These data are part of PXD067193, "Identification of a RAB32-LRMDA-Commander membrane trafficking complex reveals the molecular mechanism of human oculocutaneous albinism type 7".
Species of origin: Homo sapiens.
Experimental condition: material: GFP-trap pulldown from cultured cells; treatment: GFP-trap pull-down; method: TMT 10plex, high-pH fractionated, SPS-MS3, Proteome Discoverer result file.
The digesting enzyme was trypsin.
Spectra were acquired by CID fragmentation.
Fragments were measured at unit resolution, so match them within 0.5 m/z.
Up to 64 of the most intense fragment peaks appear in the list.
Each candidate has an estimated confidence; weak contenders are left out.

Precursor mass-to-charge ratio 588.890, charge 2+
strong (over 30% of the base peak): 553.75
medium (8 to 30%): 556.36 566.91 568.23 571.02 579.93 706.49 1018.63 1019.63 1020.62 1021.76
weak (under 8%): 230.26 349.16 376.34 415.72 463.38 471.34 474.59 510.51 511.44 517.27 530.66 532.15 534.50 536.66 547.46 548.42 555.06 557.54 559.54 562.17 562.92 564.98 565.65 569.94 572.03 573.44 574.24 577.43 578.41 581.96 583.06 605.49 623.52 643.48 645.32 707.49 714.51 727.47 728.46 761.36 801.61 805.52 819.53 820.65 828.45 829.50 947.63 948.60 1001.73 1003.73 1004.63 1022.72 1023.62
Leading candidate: K(tmt)ITAASK(tmt) (prob. 0.80); else (tmt)-KITAASK(tmt) (prob. 0.05); else another sequence or form (prob. 0.15)
The fragments leave the site open.
What each peak is, assuming the first: 579.93 is precursor-H2O^2 | 706.49 is y5 | 463.38 is y2 | 714.51 is b5 | 605.49 is y4 | 376.34 is y1 | 707.49 is y5 iso1 | 819.53 is y6 | 534.50 is y3 | 471.34 is b2 | 643.48 is b4 | 517.27 is y3-NH3